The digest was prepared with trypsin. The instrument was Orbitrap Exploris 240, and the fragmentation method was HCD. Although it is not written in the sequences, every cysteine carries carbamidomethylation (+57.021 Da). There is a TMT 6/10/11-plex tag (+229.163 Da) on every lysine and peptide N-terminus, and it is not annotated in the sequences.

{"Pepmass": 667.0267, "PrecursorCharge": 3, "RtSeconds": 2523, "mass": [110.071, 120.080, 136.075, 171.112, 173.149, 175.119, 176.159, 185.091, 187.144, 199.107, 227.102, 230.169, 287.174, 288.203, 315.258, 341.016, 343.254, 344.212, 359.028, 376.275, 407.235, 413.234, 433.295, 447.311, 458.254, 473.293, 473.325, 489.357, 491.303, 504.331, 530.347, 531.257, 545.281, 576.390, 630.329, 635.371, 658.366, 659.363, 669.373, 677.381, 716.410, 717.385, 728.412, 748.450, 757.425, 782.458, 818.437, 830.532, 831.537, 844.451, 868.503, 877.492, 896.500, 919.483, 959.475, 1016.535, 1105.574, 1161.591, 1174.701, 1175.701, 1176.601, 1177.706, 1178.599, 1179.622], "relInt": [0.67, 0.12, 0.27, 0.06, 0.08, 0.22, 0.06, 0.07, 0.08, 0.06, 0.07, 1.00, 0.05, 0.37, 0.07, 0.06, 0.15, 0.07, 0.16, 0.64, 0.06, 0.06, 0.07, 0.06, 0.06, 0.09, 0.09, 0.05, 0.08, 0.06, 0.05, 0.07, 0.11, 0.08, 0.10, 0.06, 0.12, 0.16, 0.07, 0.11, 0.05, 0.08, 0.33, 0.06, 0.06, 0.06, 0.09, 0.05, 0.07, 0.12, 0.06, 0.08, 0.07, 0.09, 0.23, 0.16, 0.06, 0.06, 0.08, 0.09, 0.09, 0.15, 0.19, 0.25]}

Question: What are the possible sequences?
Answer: LPSGSGPASPTTGSAVDIR
Estimated probability: 99%

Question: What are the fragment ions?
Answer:
175.119,y1
288.203,y2
287.174,y5++
717.385,y7
818.437,y8
919.483,y9
1016.535,y10
343.254,b1
728.412,b6
896.500,b8
315.258,a1
868.503,a8
230.169,whole tag

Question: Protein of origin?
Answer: AHNAK nucleoprotein (Ahnak, E9Q616), residues 209 to 227.

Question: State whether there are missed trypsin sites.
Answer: No, none.